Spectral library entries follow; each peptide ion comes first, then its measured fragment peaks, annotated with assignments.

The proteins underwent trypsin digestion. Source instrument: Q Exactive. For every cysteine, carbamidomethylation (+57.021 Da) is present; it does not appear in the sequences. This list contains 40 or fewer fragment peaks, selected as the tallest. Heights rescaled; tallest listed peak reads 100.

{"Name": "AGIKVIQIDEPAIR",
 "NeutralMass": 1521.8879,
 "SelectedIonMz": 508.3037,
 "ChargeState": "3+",
 "ms2": [[456.292, 100, "y_4"], [700.361, 51, "y_6"], [175.119, 44, "y_1"], [582.398, 35, "b_6"], [585.335, 35, "y_5"], [469.313, 32, "b_5"], [710.456, 23, "b_7"], [136.076, 15], [187.144, 14], [813.449, 14, "y_7"], [567.326, 12, "y_5-H2O"], [177.102, 12], [201.123, 12, "internal ID-CO"], [359.240, 10, "y_3"], [147.113, 8], [439.265, 8, "y_4-NH3"], [221.616, 7], [197.129, 7], [169.097, 7, "internal PA"], [157.134, 5], [185.165, 4], [143.118, 4], [288.202, 3, "y_2"], [229.119, 2, "internal ID"], [242.150, 2, "b_3"], [245.077, 2, "internal DE"], [271.176, 2, "y_2-NH3"], [130.087, 2], [215.139, 2]]}
Conf.: firm